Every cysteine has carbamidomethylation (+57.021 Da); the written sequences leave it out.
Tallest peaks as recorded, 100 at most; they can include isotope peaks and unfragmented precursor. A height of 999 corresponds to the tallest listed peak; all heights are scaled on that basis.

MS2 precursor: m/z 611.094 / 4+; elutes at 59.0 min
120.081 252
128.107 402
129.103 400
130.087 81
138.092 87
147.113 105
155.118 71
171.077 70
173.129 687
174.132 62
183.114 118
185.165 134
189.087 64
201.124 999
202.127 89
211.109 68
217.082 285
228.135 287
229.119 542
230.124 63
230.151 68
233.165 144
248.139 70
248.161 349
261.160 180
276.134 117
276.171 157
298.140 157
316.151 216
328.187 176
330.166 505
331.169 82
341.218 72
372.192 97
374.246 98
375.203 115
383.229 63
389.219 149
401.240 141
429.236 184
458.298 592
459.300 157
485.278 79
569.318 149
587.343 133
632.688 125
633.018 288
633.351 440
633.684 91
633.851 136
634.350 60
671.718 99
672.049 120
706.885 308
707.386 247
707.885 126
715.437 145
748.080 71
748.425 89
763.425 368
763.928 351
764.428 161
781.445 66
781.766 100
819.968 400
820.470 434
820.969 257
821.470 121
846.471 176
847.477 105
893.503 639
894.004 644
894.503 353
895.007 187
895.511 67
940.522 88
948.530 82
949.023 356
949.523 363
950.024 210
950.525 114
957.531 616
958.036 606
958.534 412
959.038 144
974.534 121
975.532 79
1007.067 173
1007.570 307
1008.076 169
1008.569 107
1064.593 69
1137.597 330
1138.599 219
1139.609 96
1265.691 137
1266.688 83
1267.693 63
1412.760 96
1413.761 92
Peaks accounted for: y1 +K at 147.11 | y2 +T at 248.16 | y4 +PI at 458.30 | y5 +E at 587.34 | y6 +K at 715.44 | y7 +M at 846.47 | y8 +Q at 974.53 | y9 +Y at 1137.60 | y10 +K at 1265.69 | y10^2+ at 633.35 | y11 +F at 1412.76 | y11^2+ at 706.89 | y12^2+ +L at 763.43 | y13^2+ +L at 819.97 | y14^2+ +F at 893.50 | y15^2+ +Q at 957.53 | y16^2+ +V at 1007.07 | y16^3+ at 671.72 | b2 +VT at 201.12 | b3 +D at 316.15 | b4 +L at 429.24 | y1-18 at 129.10 | y1-17 at 130.09 | y2-18 at 230.15 | y15-18^2+ at 948.53 | y15-17^2+ at 949.02 | b2-18 at 183.11 | b3-18 at 298.14 | a2 at 173.13 | a4 at 401.24 | internal TD-28 at 189.09 | internal TD at 217.08 | internal VQ at 228.14 | internal DL at 229.12 | internal FL-28 at 233.17 | internal QF-28 at 248.14 | internal FL at 261.16 | internal QF at 276.13 | internal FK at 276.17 | internal DLV at 328.19 | internal TDL at 330.17 | internal LVQ at 341.22 | internal FLL at 374.25 | internal VQF at 375.20 | internal QFL at 389.22 | imm. F at 120.08 | a2 isotope at 174.13 | b2 isotope at 202.13 | internal DL isotope at 230.12 | internal TDL isotope at 331.17 | y4 isotope at 459.30 | y10^2+ isotope at 633.85 | y10^2+ 2nd isotope at 634.35 | y16^3+ isotope at 672.05 | y11^2+ isotope at 707.39 | y11^2+ 2nd isotope at 707.89 | y12^2+ isotope at 763.93 | y12^2+ 2nd isotope at 764.43 | y13^2+ isotope at 820.47 | y13^2+ 2nd isotope at 820.97 | y13^2+ 3rd isotope at 821.47 | y7 isotope at 847.48 | y14^2+ isotope at 894.00 | y14^2+ 2nd isotope at 894.50 | y14^2+ 3rd isotope at 895.01 | y15-17^2+ isotope at 949.52 | y15-17^2+ 2nd isotope at 950.02 | y15-17^2+ 3rd isotope at 950.53 | y15^2+ isotope at 958.04 | y15^2+ 2nd isotope at 958.53 | y15^2+ 3rd isotope at 959.04 | y8 isotope at 975.53 | y16^2+ isotope at 1007.57 | y16^2+ 2nd isotope at 1008.08 | y16^2+ 3rd isotope at 1008.57 | y9 isotope at 1138.60 | y9 2nd isotope at 1139.61 | y10 isotope at 1266.69 | y10 2nd isotope at 1267.69 | y11 isotope at 1413.76
Candidates:
  VTDLVQFLLFKYQMKEPITK: secure, 99%
Calculated monoisotopic mass: 2440.3440 Da
Backbone bonds with an ion: 17 of 19
Protein's organism: Homo sapiens
Neutral mass: 2440.347 Da
Stretches of unproven order: V1-T2, P17-I18

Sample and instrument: Species sampled: Homo sapiens. Protein cleavage by trypsin. The experiment used HCD for fragmentation.